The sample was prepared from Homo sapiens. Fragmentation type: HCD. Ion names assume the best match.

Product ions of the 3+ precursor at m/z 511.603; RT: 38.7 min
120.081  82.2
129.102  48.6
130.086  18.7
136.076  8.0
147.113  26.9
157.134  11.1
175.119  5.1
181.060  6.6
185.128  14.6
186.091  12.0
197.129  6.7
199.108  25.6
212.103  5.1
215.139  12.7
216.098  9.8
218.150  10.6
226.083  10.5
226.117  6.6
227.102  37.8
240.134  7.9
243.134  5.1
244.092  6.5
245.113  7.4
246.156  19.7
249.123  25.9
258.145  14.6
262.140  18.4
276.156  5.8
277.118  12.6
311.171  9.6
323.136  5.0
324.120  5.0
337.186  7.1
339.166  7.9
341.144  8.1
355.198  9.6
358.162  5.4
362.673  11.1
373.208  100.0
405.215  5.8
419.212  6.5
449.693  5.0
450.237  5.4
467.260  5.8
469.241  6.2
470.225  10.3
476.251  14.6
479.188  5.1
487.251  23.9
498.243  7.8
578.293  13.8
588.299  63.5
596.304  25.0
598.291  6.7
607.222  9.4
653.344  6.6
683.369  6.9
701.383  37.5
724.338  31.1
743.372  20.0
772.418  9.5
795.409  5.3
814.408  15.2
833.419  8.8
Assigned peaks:
y1 +K	147.113
y2 +E	276.156
y3 +P	373.208
y4 +N	487.251
y5 +T	588.299
y6 +L	701.383
y7 +A	772.418
b2 +Q(+0.98)N	244.092
y1-18	129.102
y1-17	130.086
y2-18	258.145
y3-18	355.198
y4-18	469.241
y4-17	470.225
y6-18	683.369
b2-18	226.083
b3-18	339.166
b4-18	467.260
b5-18	596.304
b6-18	743.372
b7-18	814.408
a2	216.098
int. AL-28	157.134
int. AL	185.128
int. LT-18	197.129
int. PE-28	199.108
int. NP	212.103
int. LT	215.139
int. PE	227.102
int. EF-28	249.123
int. EF	277.118
int. NPE-18	323.136
int. NPE	341.144
int. KEF	405.215
int. KEFA	476.251
imm F	120.081
Potential peptides:
1. Q(+0.98)NLKEFALTNPEK - medium
2. QN(+0.98)LKEFALTNPEK - very low
The site of the modification is ambiguous.
Source protein: Nucleotide exchange factor SIL1 (SIL1, Q9H173)
Residues: 33-45
Observed mass: 1531.787 Da